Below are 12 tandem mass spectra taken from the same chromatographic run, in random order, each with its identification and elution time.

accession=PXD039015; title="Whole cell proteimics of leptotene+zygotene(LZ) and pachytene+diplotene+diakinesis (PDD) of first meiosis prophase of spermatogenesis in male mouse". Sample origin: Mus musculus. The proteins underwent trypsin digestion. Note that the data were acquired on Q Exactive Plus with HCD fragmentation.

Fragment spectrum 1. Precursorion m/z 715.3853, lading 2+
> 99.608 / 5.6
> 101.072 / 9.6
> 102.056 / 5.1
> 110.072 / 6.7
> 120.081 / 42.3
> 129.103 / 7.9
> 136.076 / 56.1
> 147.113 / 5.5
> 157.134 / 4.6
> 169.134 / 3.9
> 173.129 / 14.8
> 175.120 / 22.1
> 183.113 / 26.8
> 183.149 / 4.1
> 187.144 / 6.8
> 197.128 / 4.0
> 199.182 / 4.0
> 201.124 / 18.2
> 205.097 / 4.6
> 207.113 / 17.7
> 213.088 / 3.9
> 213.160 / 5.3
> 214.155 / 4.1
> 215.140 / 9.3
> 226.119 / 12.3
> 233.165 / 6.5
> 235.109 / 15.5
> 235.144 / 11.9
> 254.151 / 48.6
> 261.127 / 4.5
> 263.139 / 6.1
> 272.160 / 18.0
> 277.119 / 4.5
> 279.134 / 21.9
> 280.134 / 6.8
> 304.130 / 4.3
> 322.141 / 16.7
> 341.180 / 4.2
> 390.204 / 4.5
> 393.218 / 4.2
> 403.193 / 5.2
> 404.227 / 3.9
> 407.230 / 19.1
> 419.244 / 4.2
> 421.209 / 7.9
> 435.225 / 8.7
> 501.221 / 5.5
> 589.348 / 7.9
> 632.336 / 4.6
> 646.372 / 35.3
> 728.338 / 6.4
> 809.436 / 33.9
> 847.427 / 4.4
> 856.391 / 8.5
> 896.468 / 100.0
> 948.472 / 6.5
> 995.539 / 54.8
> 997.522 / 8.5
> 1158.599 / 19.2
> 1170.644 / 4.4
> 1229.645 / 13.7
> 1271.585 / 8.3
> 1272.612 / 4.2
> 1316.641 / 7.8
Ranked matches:
- LSAYVSYGGLLMR (0.99)
Fragment assignments:
ion	m/z
y8	896.468
immonium Y	136.076
y9	995.539
b3-H2O	254.151
y6	646.372
y7	809.436
b2-H2O	183.113
y1	175.120
y10	1158.599
a4	407.230
b2	201.124
b3	272.160
internal AY-CO	207.113
internal SAY	322.141
internal AY	235.109
a2	173.129
y11	1229.645
internal YV-CO	235.144
b4	435.225
internal SAYV	421.209
y5	589.348
internal YV	263.139
internal SAY-H2O	304.130
y3	419.244
RT: 114.5 min

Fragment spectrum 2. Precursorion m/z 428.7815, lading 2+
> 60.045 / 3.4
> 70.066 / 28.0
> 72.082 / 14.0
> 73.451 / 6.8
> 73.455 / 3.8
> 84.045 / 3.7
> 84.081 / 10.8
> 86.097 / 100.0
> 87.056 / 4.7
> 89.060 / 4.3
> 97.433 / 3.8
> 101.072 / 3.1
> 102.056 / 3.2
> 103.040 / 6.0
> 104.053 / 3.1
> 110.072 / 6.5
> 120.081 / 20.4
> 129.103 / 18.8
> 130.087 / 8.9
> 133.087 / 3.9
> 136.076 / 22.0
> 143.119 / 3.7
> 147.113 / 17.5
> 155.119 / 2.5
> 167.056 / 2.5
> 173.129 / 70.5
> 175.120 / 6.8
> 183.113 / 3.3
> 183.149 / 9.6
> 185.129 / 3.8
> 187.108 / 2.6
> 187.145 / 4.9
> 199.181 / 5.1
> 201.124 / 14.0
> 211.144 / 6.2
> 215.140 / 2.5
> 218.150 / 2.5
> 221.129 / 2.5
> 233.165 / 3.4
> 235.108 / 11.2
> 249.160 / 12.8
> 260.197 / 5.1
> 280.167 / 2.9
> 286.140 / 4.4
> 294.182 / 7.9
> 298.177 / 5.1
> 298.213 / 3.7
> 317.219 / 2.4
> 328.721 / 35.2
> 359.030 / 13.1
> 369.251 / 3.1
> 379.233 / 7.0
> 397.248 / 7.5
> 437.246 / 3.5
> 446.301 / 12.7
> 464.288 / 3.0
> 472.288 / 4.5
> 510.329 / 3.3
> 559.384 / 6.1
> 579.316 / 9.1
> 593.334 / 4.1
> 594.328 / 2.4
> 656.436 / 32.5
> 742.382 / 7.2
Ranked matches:
- SLPLSVLK (0.99)
Fragment assignments:
ion	m/z
immonium L/I	86.097
a2	173.129
y6^2+	328.721
y6	656.436
immonium P	70.066
y1-H2O	129.103
y1	147.113
b2	201.124
immonium V	72.082
y4	446.301
immonium K-NH3	84.081
internal LP-CO	183.149
y1-NH3	130.087
internal PLSV	397.248
internal LP	211.144
y5	559.384
b3	298.177
y2	260.197
a1	60.045
internal PLSVL	510.329
b2-H2O	183.113
b3-H2O	280.167
internal SV	187.108
y4-NH3^2+	215.140
RT: 98.2 min

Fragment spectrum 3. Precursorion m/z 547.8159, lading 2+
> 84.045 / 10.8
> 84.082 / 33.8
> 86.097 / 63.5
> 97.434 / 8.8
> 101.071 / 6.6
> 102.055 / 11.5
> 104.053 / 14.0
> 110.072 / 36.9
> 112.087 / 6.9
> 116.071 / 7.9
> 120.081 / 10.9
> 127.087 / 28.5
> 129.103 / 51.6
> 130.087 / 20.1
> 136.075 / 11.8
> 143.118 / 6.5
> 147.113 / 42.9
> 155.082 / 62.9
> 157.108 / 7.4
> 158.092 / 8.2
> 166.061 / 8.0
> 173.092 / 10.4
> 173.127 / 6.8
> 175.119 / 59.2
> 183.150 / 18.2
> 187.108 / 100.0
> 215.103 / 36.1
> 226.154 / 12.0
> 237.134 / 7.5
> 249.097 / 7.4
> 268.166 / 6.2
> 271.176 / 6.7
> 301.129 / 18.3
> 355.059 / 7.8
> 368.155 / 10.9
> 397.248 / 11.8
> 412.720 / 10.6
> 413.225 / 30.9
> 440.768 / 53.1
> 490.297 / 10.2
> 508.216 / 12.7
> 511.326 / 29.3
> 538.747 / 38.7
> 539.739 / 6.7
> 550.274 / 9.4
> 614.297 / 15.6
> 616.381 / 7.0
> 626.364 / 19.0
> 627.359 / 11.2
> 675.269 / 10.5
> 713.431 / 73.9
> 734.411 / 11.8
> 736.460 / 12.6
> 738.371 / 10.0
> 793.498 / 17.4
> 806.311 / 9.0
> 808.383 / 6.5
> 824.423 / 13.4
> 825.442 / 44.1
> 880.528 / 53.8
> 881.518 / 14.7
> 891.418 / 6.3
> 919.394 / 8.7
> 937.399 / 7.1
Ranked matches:
- DVSGPKPGPLK (0.99)
Fragment assignments:
ion	m/z
a2	187.108
immonium L/I	86.097
y9	880.528
y9^2+	440.768
y1-H2O	129.103
y1	147.113
b2	215.103
immonium K-NH3	84.082
y5	511.326
y1-NH3	130.087
y8	793.498
y7	736.460
y8^2+	397.248
y10^2+	490.297
b8	738.371
internal GPL	268.166
RT: 64.9 min

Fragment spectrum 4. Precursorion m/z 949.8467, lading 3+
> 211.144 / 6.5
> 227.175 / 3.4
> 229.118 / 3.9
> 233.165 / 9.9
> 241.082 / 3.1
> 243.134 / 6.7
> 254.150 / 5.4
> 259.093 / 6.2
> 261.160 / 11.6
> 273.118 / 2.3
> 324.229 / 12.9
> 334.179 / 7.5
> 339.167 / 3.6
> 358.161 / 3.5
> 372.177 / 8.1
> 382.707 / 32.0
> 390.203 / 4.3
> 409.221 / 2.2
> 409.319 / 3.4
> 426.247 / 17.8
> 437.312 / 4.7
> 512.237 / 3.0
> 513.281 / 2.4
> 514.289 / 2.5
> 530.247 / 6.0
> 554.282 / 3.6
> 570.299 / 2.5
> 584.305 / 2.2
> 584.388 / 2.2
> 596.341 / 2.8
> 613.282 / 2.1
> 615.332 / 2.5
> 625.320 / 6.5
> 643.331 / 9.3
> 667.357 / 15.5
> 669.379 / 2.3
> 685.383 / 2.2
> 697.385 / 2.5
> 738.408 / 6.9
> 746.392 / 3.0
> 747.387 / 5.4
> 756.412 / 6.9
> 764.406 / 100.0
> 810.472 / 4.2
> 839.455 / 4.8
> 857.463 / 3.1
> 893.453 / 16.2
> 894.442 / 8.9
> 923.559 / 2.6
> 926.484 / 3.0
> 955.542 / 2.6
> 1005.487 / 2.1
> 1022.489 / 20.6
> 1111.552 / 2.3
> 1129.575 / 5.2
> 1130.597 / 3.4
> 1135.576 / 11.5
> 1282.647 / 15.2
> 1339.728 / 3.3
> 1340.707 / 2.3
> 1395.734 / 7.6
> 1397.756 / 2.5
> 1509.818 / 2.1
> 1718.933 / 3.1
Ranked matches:
- ATVEELLTSGQPLLIFLEEPPGSPGPR (0.99)
Fragment assignments:
ion	m/z
y8	764.406
y8^2+	382.707
y10	1022.489
y4	426.247
y9	893.453
y7	667.357
y12	1282.647
internal PLL	324.229
internal IF	261.160
y11	1135.576
internal IF-CO	233.165
b6	643.331
internal EEL	372.177
y13	1395.734
y7^2+	334.179
b7	756.412
b7-H2O	738.408
internal EL	243.134
internal PL	211.144
b6-H2O	625.320
internal EE	259.093
b5	530.247
y8-NH3	747.387
b3-H2O	254.150
b11	1129.575
b8-H2O	839.455
internal PLLI	437.312
internal FLE	390.203
internal VE	229.118
internal PPGS	339.167
internal VEE	358.161
internal LL	227.175
b13	1339.728
internal EE-H2O	241.082
b8	857.463
y16	1718.933
y8-H2O	746.392
b9-H2O	926.484
b5-H2O	512.237
y6	570.299
a6	615.332
y5	513.281
b11-H2O	1111.552
internal SGQ	273.118
y4-NH3	409.221
RT: 149.6 min

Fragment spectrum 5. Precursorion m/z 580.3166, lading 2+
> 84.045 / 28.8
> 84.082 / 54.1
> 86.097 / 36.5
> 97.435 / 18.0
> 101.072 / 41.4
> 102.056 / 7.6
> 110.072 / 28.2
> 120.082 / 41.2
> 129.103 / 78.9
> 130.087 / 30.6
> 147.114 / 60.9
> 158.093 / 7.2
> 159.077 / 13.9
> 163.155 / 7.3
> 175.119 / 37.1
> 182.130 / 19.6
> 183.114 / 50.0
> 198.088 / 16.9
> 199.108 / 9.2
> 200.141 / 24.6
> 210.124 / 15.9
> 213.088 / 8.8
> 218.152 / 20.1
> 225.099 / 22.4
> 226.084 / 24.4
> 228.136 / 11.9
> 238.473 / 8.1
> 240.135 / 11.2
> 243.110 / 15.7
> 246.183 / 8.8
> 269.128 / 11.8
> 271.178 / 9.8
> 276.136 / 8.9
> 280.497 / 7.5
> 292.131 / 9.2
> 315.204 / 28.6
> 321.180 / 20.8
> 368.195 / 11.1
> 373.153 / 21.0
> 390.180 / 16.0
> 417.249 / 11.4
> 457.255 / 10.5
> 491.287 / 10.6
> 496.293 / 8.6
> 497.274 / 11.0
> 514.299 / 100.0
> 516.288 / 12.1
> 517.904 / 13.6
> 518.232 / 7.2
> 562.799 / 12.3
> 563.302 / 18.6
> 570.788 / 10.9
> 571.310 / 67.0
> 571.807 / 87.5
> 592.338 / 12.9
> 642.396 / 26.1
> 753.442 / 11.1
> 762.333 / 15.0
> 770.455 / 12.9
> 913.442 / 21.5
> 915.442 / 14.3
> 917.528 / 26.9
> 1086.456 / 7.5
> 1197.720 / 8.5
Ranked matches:
- QNFQKPGNVK (0.99)
Fragment assignments:
ion	m/z
y5	514.299
prec-NH3^2+	571.807
y1-H2O	129.103
prec-H2O^2+	571.310
y1	147.114
immonium K-NH3	84.082
a1	101.072
immonium F	120.082
y1-NH3	130.087
immonium Q-NH3	84.045
y8	917.528
y6	642.396
b2-NH3	226.084
b2-H2O	225.099
b3-NH3	373.153
b3	390.180
b2	243.110
y7	770.455
y9^2+	516.288
internal PGN	269.128
y4	417.249
internal PGNV	368.195
y5-NH3	497.274
internal FQ	276.136
y2	246.183
RT: 50.3 min

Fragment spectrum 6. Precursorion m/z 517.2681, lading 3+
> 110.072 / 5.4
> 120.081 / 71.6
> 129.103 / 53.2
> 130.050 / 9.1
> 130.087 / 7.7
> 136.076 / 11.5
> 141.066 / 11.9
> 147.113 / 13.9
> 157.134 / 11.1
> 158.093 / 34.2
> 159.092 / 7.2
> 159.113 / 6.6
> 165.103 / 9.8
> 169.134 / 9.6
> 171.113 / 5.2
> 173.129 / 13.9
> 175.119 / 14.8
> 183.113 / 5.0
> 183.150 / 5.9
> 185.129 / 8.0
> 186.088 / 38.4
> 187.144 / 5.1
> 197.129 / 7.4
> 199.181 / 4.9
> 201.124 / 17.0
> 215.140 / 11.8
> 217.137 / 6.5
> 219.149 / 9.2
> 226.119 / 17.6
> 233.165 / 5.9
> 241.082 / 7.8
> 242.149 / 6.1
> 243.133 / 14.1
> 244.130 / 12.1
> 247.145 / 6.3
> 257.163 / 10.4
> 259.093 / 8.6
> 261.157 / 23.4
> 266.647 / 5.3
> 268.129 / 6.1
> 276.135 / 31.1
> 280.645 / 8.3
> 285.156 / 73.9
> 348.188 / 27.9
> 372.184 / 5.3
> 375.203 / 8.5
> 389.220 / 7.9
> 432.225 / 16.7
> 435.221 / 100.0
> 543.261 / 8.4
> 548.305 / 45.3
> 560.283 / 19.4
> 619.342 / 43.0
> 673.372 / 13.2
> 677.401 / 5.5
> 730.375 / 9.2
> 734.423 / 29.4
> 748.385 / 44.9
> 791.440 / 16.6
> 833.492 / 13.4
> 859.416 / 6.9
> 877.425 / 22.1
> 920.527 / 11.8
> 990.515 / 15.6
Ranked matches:
- NAVFQLEEALSSNK (0.99)
Fragment assignments:
ion	m/z
y4	435.221
b3	285.156
immonium F	120.081
y1-H2O	129.103
y5	548.305
y7	748.385
y6	619.342
b2	186.088
a2	158.093
internal FQ	276.135
y3	348.188
y2	261.157
y8	877.425
b5	560.283
internal LS	201.124
b4	432.225
y9	990.515
internal LE	243.133
internal LS-CO	173.129
y1	147.113
b6	673.372
y2-NH3	244.130
internal LE-CO	215.140
internal AL-CO	157.134
a3	257.163
y7-H2O	730.375
internal VF-CO	219.149
internal EE	259.093
internal VFQ	375.203
b5-NH3	543.261
internal AL	185.129
internal FQL	389.220
internal EE-H2O	241.082
y1-NH3	130.087
y8-H2O	859.416
internal VF	247.145
internal QL	242.149
b3-NH3	268.129
internal AV	171.113
internal LS-H2O	183.113
RT: 115.6 min

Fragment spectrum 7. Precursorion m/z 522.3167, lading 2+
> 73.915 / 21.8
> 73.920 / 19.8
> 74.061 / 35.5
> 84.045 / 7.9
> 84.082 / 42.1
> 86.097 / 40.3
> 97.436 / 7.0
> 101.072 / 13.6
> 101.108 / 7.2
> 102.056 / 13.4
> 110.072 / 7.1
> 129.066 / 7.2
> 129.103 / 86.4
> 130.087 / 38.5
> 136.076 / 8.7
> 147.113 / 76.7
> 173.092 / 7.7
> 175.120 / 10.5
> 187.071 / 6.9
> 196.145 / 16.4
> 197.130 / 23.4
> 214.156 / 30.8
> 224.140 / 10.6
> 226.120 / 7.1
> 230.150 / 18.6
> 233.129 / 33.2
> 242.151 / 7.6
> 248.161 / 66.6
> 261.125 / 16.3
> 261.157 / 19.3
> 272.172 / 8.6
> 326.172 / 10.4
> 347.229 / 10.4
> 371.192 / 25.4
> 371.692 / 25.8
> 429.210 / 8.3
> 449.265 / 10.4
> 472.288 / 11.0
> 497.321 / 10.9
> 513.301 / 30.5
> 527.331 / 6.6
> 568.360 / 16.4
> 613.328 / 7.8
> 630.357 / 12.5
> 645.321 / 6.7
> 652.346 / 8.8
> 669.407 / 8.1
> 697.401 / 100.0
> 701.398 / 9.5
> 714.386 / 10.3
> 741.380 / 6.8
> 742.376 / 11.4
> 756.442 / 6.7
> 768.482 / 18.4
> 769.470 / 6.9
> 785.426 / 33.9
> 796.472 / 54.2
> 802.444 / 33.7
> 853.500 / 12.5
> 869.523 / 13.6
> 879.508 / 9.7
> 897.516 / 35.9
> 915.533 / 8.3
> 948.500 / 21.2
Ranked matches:
- RLQVAEVTK (0.98)
Fragment assignments:
ion	m/z
b6	697.401
y1-H2O	129.103
y1	147.113
y2	248.161
b7	796.472
immonium K-NH3	84.082
immonium L/I	86.097
y1-NH3	130.087
b8	897.516
immonium T	74.061
internal LQ-CO	214.156
y2-H2O	230.150
b5	568.360
y8-H2O	869.523
immonium Q	101.072
immonium E	102.056
b4	497.321
b8^2+	449.265
y3	347.229
b8-H2O	879.508
a6	669.407
immonium E-H2O	84.045
internal LQ	242.151
immonium K	101.108
RT: 62.1 min

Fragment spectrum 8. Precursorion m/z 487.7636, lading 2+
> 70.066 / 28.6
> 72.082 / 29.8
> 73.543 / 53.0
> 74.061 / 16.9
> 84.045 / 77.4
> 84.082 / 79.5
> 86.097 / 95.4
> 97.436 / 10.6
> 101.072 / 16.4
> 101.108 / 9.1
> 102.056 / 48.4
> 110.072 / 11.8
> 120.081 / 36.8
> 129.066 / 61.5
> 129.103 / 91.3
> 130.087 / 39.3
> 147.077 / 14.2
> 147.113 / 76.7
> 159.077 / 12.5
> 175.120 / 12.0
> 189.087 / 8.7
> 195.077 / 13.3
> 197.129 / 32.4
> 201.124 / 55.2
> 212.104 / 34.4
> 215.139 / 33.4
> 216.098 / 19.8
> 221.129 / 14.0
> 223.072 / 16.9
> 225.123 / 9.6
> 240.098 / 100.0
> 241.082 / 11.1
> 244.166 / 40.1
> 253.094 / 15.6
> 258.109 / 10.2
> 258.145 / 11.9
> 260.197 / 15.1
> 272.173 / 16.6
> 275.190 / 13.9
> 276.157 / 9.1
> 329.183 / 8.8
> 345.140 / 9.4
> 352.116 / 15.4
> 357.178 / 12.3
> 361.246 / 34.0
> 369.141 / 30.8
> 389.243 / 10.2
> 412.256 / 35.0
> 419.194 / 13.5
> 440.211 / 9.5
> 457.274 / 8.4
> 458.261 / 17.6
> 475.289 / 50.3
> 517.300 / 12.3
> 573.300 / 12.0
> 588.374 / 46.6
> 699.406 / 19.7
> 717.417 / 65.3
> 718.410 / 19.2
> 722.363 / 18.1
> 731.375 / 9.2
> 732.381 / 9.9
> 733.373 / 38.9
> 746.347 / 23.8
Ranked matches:
- EQELNTLK (0.98)
Fragment assignments:
ion	m/z
b2-H2O	240.098
immonium L/I	86.097
y1-H2O	129.103
immonium K-NH3	84.082
immonium E-H2O	84.045
y1	147.113
y6	717.417
y4	475.289
a1	102.056
y5	588.374
y1-NH3	130.087
y3	361.246
b3-H2O	369.141
y6-H2O	699.406
y4-NH3	458.261
immonium T	74.061
immonium Q	101.072
y2	260.197
internal ELN	357.178
b2-NH3	241.082
b2	258.109
immonium K	101.108
internal LNT	329.183
y4-H2O	457.274
RT: 67.1 min

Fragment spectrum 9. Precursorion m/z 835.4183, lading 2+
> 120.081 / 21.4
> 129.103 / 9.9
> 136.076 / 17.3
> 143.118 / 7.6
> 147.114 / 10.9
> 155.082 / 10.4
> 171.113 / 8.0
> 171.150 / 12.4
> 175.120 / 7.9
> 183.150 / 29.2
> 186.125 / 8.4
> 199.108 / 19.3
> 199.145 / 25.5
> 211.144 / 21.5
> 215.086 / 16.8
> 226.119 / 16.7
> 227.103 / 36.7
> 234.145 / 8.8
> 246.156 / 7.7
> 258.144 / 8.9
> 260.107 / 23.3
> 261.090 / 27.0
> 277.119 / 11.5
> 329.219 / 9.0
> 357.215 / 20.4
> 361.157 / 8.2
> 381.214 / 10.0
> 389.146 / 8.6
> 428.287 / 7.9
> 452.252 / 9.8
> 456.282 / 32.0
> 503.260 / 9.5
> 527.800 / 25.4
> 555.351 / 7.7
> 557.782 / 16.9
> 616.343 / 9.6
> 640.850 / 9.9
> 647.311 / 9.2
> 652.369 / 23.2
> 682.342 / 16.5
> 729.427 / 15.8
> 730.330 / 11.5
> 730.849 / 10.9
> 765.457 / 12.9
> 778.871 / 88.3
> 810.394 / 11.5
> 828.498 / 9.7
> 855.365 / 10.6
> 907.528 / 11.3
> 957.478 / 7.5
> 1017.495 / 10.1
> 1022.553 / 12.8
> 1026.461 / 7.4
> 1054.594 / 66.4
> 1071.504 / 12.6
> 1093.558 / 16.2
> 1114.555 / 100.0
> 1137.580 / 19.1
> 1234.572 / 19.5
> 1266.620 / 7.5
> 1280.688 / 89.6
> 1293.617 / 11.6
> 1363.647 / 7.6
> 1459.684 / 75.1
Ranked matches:
- LPPQYNFAMNVYGR (0.95)
Fragment assignments:
ion	m/z
y13^2+	778.871
y12	1459.684
a2	183.150
b2	211.144
immonium F	120.081
y10	1234.572
immonium Y	136.076
y9	1071.504
y7	810.394
y1	175.120
Probable second peptide in the scan: GAMEPEPEVLLQEAR, 2+, precursor 834.92. Ions: y2 246.156, b3 260.107, y4 503.260, y5 616.343, y6 729.427, y7 828.498, y9 1054.594, y11 1280.688
RT: 110.1 min

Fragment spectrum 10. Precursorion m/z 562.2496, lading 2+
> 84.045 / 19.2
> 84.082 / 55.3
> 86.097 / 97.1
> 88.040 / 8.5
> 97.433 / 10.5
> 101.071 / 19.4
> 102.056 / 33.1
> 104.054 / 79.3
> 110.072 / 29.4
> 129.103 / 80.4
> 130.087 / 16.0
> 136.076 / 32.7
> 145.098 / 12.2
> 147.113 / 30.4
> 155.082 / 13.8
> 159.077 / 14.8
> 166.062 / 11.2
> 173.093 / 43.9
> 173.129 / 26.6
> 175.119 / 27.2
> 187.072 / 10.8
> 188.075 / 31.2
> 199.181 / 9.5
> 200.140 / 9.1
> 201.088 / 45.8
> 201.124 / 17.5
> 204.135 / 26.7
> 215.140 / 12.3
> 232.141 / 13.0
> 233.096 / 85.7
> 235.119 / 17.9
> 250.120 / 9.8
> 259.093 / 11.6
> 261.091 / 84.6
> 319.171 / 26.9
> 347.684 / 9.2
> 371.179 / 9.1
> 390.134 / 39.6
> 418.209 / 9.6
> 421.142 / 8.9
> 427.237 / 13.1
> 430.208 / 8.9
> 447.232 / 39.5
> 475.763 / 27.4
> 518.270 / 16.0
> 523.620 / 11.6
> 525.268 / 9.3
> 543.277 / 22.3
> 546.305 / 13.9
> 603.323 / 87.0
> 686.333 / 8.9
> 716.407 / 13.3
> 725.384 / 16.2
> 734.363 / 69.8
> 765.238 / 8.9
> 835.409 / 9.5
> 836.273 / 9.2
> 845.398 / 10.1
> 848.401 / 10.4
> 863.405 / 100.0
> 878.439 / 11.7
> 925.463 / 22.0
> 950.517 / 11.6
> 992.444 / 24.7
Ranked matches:
- MEEMGVQSGR (0.99)
Fragment assignments:
ion	m/z
y8	863.405
y6	603.323
a2	233.096
b2	261.091
immonium M	104.054
y7	734.363
b3	390.134
y4	447.232
immonium E	102.056
y1	175.119
y3	319.171
y9	992.444
immonium Q	101.071
immonium E-H2O	84.045
y5	546.305
y2	232.141
internal EE	259.093
y8-H2O	845.398
y4-NH3	430.208
RT: 67.7 min

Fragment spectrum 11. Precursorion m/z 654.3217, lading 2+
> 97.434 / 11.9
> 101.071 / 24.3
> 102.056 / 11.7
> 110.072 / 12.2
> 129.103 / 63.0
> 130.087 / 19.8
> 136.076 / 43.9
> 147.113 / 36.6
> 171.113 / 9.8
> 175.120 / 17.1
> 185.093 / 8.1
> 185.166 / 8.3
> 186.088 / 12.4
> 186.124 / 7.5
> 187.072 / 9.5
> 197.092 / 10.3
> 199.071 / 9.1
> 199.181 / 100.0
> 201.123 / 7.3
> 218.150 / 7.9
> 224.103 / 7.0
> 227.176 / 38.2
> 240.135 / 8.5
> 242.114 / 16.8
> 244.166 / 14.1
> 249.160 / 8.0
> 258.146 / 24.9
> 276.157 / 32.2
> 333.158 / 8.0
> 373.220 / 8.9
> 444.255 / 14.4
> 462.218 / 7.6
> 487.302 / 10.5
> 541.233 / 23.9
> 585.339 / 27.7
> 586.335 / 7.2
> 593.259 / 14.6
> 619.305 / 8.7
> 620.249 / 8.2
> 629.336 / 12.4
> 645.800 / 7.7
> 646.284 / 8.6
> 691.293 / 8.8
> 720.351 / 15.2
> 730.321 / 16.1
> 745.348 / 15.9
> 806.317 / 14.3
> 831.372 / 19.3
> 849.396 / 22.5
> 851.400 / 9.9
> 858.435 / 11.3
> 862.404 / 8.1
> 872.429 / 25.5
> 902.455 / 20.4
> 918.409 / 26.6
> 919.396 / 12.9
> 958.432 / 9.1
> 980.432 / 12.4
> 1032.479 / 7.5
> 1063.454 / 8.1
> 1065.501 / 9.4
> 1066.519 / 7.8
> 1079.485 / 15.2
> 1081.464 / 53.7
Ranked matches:
- LIYSTHMADEK (0.99)
Fragment assignments:
ion	m/z
a2	199.181
y1-H2O	129.103
y9	1081.464
immonium Y	136.076
b2	227.176
y1	147.113
y2	276.157
y8	918.409
y2-H2O	258.146
y9^2+	541.233
y1-NH3	130.087
y7	831.372
y6	730.321
y5	593.259
immonium H	110.072
immonium E	102.056
internal AD	187.072
y9-H2O	1063.454
prec-NH3^2+	645.800
y4	462.218
b9	1032.479
RT: 72.4 min

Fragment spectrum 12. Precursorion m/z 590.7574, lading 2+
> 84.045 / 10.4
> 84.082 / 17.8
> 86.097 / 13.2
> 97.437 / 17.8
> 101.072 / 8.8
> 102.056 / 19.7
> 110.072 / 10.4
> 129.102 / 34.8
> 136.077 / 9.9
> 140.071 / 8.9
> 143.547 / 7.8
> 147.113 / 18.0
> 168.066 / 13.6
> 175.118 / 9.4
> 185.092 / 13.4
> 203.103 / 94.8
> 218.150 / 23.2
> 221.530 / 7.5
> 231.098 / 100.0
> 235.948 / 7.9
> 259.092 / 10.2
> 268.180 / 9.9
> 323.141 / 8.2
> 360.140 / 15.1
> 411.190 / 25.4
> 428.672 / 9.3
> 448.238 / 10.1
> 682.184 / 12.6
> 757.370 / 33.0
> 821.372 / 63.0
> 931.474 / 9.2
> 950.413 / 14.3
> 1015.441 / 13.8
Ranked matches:
- TEEPM[Oxidation]ETEAK (0.99)
Fragment assignments:
ion	m/z
b2	231.098
a2	203.103
y7	821.372
y1-H2O	129.102
y7-CH4SO	757.370
y7^2+	411.190
y2	218.150
immonium E	102.056
y1	147.113
immonium K-NH3	84.082
b3	360.140
y8	950.413
immonium E-H2O	84.045
internal EE	259.092
y4	448.238
RT: 48.7 min